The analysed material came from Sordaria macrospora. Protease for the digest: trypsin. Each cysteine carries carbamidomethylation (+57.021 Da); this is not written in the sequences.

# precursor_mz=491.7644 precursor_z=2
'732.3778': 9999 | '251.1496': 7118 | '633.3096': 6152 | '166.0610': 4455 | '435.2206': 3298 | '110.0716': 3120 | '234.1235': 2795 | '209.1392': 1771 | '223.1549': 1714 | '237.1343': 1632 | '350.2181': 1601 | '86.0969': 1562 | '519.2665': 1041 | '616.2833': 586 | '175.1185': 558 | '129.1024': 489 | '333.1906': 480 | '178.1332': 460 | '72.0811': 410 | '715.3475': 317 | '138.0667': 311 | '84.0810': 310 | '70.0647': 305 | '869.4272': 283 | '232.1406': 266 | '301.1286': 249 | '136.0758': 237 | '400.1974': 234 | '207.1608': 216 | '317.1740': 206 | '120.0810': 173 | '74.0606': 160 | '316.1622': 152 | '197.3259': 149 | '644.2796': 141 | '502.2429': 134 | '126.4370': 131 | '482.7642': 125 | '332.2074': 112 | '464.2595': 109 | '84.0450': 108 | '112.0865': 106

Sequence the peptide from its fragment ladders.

With a charge of 2+, the precursor at m/z 491.7644 amounts to 981.514 Da as a neutral molecule.

y series from the C-terminal end, starting value H2O + H+ (19.018):
y1 175.1185: +156.1007 = R
y2 232.1406: +57.0221 = G
y3 333.1906: +101.0500 = T
y4 519.2665: +186.0759 = W
y5 633.3096: +114.0431 = N
y6 732.3778: +99.0682 = V
Spacing between the final y ion and MH+: 250.14 = a gap that fits H + L/I (order open)

Here is the b series, read from the N-terminus and starting from a proton (1.007):
b2 251.1496: +250.1423 = a gap that fits H + L/I (order open)
b3 350.2181: +99.0685 = V
b4 464.2595: +114.0414 = N

The steps fix [250.1423 Da]VNWTGR, where a mass stands for residues that they leave open.

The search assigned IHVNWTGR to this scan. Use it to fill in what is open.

IH accounts for the 250.1423 gap (calc. 250.143).
The whole peptide comes to 981.514 Da, against 981.514 measured.

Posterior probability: 0.99
Annotated peaks: [(175.1185, "y1"), (232.1406, "y2"), (333.1906, "y3"), (519.2665, "y4"), (633.3096, "y5"), (732.3778, "y6"), (435.2206, "y7^2"), (251.1496, "b2"), (350.2181, "b3"), (464.2595, "b4"), (316.1622, "y3-NH3"), (502.2429, "y4-NH3"), (616.2833, "y5-NH3"), (715.3475, "y6-NH3"), (332.2074, "b3-H2O"), (223.1549, "a2"), (209.1392, "HV-CO internal"), (237.1343, "HV internal"), (301.1286, "NW internal"), (400.1974, "VNW internal"), (72.0811, "immonium V"), (74.0606, "immonium T"), (86.0969, "immonium L/I"), (110.0716, "immonium H"), (112.0865, "immonium R-NH3")]